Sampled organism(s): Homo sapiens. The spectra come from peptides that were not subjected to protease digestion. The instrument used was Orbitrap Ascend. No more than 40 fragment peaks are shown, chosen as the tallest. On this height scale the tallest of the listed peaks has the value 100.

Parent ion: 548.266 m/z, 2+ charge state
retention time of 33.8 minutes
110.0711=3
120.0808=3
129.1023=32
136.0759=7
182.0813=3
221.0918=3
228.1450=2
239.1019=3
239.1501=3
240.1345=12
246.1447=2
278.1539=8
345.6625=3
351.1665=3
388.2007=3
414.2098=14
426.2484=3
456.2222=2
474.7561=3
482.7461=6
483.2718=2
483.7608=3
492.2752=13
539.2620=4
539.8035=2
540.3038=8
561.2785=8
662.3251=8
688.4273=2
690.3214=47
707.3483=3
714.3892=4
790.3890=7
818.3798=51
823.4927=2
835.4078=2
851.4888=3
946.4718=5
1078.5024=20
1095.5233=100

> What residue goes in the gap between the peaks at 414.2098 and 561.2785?
The residue matching the gap of 147.0687 is phenylalanine (F), residue mass 147.0684.

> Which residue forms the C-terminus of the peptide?
M, that is, methionine.

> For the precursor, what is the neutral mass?
1094.517 Da, from (m/z − 1.00728) × 2.

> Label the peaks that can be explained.
278.1539 (y2+ +KM), 228.1450 (b2+ +AR), 414.2098 (b4+ +AD), 561.2785 (b5+ +F), 690.3214 (b6+ +E), 345.6625 (b6++), 818.3798 (b7+ +Q), 946.4718 (b8+ +K), 388.2007 (y3-H2O+), 662.3251 (a6+), 790.3890 (a7+), 539.2620 (precursor-H2O++), 1095.5233 (precursor+), 120.0808 (immonium F)

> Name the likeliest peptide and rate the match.
ARADFEQKM (almost certain)